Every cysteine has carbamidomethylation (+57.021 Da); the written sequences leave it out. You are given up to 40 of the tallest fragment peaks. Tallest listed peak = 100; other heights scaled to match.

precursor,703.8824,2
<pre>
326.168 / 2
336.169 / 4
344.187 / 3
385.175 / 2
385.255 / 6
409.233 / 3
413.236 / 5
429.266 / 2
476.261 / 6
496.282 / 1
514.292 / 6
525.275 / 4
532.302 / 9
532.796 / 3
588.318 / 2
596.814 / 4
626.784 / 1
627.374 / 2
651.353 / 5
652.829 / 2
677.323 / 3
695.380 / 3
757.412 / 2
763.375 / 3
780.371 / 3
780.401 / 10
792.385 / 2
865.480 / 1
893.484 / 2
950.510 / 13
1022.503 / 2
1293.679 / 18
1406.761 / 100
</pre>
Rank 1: ITELGLEHEPLR
Estimated confidence: 0.99
PTMs: none; Chemical formula: C62H103N17O20; Monoisotopic mass: 1405.7565 Da; Error: -4.5 ppm; Bond coverage: 9 of 11; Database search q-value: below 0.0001; Source protein: NADPH-dependent alpha-keto amide reductase (YDL124W, Q07551); Order taken from the database: P10-R12
Matched peaks:
* 385.26 = y3
* 651.35 = y5
* 780.40 = y6
* 950.51 = y8
* 532.30 = y9(2+)
* 596.81 = y10(2+)
* 1293.68 = y11
* 344.19 = b3
* 514.29 = b5
* 627.37 = b6
* 893.48 = b8
* 1022.50 = b9
* 763.38 = y6-NH3
* 588.32 = y10-NH3(2+)
* 326.17 = b3-H2O
* 496.28 = b5-H2O
* 865.48 = a8
* 695.38 = p-NH3(2+)
* 1406.76 = p

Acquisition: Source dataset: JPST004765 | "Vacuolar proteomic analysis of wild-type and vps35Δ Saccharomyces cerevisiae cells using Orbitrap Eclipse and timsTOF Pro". In terms of species, the sample is from Saccharomyces cerevisiae. Sample details: strain: BY4741; material: isolated vacuoles; genotype: wild type; time: stationary phase. Protease for the digest: trypsin.